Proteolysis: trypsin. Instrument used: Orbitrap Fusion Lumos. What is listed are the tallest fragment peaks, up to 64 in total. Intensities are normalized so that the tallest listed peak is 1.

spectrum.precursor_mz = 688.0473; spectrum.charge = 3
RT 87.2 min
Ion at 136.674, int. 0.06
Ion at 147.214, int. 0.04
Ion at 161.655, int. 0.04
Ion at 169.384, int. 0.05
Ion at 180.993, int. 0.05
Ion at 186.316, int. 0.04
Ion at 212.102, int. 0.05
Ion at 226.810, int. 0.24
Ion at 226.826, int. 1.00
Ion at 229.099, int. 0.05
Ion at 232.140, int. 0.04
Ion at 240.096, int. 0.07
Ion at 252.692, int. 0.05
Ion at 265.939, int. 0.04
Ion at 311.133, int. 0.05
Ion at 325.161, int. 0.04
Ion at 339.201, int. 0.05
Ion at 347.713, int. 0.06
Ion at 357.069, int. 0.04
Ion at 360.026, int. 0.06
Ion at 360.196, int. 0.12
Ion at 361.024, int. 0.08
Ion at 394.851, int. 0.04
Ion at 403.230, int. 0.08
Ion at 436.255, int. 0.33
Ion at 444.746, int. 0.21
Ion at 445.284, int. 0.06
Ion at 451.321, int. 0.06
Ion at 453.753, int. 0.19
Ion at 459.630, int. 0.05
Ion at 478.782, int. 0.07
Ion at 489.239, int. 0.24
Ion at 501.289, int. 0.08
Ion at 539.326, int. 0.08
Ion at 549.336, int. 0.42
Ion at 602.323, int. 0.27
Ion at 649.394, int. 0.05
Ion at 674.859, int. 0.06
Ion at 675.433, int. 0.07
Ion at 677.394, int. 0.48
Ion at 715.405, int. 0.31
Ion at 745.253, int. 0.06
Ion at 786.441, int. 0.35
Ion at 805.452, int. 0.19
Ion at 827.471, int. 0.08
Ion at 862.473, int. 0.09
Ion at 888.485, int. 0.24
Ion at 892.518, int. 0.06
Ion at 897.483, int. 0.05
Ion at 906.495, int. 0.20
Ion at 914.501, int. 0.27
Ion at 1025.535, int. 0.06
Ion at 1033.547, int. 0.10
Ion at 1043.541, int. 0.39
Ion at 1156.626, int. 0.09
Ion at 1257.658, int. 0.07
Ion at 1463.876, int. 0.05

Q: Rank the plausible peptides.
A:
1. [+304.2071]-MLQQTIEQALLEQGR	99%

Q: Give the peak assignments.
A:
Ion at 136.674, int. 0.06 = none
Ion at 147.214, int. 0.04 = none
Ion at 161.655, int. 0.04 = none
Ion at 169.384, int. 0.05 = none
Ion at 180.993, int. 0.05 = none
Ion at 186.316, int. 0.04 = none
Ion at 212.102, int. 0.05 = none
Ion at 226.810, int. 0.24 = none
Ion at 226.826, int. 1.00 = none
Ion at 229.099, int. 0.05 = none
Ion at 232.140, int. 0.04 = y2
Ion at 240.096, int. 0.07 = none
Ion at 252.692, int. 0.05 = none
Ion at 265.939, int. 0.04 = none
Ion at 311.133, int. 0.05 = none
Ion at 325.161, int. 0.04 = none
Ion at 339.201, int. 0.05 = none
Ion at 347.713, int. 0.06 = none
Ion at 357.069, int. 0.04 = none
Ion at 360.026, int. 0.06 = none
Ion at 360.196, int. 0.12 = y3
Ion at 361.024, int. 0.08 = none
Ion at 394.851, int. 0.04 = none
Ion at 403.230, int. 0.08 = none
Ion at 436.255, int. 0.33 = b1
Ion at 444.746, int. 0.21 = none
Ion at 445.284, int. 0.06 = none
Ion at 451.321, int. 0.06 = none
Ion at 453.753, int. 0.19 = none
Ion at 459.630, int. 0.05 = none
Ion at 478.782, int. 0.07 = none
Ion at 489.239, int. 0.24 = y4
Ion at 501.289, int. 0.08 = none
Ion at 539.326, int. 0.08 = none
Ion at 549.336, int. 0.42 = b2
Ion at 602.323, int. 0.27 = y5
Ion at 649.394, int. 0.05 = a3
Ion at 674.859, int. 0.06 = none
Ion at 675.433, int. 0.07 = none
Ion at 677.394, int. 0.48 = b3
Ion at 715.405, int. 0.31 = y6
Ion at 745.253, int. 0.06 = none
Ion at 786.441, int. 0.35 = y7
Ion at 805.452, int. 0.19 = b4
Ion at 827.471, int. 0.08 = none
Ion at 862.473, int. 0.09 = none
Ion at 888.485, int. 0.24 = b5-18
Ion at 892.518, int. 0.06 = none
Ion at 897.483, int. 0.05 = y8-17
Ion at 906.495, int. 0.20 = b5
Ion at 914.501, int. 0.27 = y8
Ion at 1025.535, int. 0.06 = y9-18
Ion at 1033.547, int. 0.10 = none
Ion at 1043.541, int. 0.39 = y9
Ion at 1156.626, int. 0.09 = y10
Ion at 1257.658, int. 0.07 = none
Ion at 1463.876, int. 0.05 = none

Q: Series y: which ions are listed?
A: y2, y3, y4, y5, y6, y7, y8, y9 and y10.

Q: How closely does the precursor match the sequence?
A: From the calculated m/z, 688.0477, an error of -0.6 ppm follows.

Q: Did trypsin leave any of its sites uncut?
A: Zero.